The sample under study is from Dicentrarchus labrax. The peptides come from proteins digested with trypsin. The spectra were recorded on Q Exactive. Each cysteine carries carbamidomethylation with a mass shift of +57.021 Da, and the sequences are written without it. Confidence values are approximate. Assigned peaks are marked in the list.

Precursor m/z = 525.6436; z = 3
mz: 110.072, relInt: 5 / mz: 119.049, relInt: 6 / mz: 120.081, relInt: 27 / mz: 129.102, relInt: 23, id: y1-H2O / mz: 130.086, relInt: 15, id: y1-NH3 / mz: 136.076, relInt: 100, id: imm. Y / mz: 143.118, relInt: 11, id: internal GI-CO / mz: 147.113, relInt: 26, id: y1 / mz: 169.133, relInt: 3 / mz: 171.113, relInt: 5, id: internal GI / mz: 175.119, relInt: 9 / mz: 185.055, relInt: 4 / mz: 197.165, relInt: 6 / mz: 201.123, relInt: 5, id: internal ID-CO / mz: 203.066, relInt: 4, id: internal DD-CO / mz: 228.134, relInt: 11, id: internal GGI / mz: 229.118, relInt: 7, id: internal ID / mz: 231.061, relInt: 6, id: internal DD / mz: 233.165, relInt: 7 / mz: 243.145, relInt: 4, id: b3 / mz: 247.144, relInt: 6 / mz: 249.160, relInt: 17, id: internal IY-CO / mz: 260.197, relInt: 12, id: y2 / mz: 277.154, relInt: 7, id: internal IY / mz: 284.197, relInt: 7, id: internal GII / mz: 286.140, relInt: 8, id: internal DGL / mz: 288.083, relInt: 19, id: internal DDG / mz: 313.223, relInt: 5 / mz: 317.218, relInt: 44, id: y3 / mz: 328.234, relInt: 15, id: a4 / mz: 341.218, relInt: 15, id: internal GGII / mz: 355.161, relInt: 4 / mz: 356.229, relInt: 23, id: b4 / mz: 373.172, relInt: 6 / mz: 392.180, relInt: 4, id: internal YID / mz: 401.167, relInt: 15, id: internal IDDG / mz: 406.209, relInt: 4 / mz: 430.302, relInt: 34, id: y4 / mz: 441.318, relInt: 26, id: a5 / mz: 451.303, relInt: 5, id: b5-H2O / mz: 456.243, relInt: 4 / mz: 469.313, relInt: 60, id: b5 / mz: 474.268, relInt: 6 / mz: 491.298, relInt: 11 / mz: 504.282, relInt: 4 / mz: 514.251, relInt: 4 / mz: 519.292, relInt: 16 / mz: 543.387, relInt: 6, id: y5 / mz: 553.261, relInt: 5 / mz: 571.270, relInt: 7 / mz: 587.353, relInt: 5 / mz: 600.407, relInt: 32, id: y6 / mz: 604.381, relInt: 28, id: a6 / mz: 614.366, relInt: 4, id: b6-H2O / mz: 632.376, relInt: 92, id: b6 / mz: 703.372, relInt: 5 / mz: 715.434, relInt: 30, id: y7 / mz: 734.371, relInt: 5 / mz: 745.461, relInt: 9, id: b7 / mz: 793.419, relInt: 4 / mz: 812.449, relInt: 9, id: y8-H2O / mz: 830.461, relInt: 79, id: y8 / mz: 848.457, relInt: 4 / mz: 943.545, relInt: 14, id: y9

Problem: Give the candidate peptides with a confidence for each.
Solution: KGGIIYIDDGLIGLK
Certainty: 99%
Other contenders: none

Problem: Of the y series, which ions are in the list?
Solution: y1, y2, y3, y4, y5, y6, y7, y8 and y9.